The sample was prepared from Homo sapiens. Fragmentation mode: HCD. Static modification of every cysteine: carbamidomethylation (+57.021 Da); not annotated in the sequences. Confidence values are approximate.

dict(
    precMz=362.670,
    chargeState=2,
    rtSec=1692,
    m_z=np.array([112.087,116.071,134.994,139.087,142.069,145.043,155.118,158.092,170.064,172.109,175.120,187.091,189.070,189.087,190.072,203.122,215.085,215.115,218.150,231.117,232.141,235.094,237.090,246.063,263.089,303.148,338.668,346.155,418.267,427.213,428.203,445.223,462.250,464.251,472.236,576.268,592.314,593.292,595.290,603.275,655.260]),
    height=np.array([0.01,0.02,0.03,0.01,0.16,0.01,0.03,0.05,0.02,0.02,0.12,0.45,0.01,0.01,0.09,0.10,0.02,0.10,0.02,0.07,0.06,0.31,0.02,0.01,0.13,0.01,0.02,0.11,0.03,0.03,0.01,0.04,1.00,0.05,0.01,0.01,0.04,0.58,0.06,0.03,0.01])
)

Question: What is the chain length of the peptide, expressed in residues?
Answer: Its length is 6 residues.

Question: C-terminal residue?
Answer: It is arginine (R).

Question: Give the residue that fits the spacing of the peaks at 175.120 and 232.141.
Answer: For a gap of 57.021, the match is glycine (G), with residue mass 57.021.

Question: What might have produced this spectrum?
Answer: MMVMGR
Estimated confidence: 95%

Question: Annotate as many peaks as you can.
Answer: 175.120 is y_1, 232.141 is y_2, 462.250 is y_4, 593.292 is y_5, 263.089 is b_2, 158.092 is y_1-17, 215.115 is y_2-17, 346.155 is y_3-17, 445.223 is y_4-17, 576.268 is y_5-17, 235.094 is a_2, 189.070 is MG internal, 203.122 is MV-28 internal, 231.117 is MV internal, 112.087 is R-17 immonium